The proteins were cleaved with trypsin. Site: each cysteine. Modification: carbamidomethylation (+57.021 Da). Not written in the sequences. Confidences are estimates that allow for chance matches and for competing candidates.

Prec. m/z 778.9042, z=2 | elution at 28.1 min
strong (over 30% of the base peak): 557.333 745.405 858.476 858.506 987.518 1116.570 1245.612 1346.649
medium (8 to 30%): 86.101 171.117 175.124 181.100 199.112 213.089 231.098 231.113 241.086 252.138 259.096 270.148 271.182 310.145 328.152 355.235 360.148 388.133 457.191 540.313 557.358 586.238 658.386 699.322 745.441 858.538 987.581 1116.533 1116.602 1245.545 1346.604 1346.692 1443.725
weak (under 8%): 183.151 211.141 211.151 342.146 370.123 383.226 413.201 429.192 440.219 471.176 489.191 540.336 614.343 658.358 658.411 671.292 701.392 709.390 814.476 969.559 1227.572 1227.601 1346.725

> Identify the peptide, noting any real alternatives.
IPTEEELSTPTAIR
Est. probability: 0.99

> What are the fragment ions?
y1	175.124
a2	183.151
b2	211.141
TE-H2O internal	213.089
TE internal	231.098
EE internal	259.096
PTA internal	270.148
y2-NH3	271.182
PTE internal	328.152
EEE-H2O internal	370.123
PTAI internal	383.226
EEE internal	388.133
PTEE internal	457.191
y5-NH3	540.313
y5	557.333
PTEEE internal	586.238
y6	658.386
b6	699.322
y7	745.405
y8	858.506
y9-H2O	969.559
y9	987.518
y10	1116.602
y11-H2O	1227.601
y11	1245.612
y12	1346.692
y13	1443.725

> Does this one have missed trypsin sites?
None were missed.

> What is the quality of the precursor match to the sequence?
The mass error is -10.0 ppm, as the calculated m/z is 778.9120.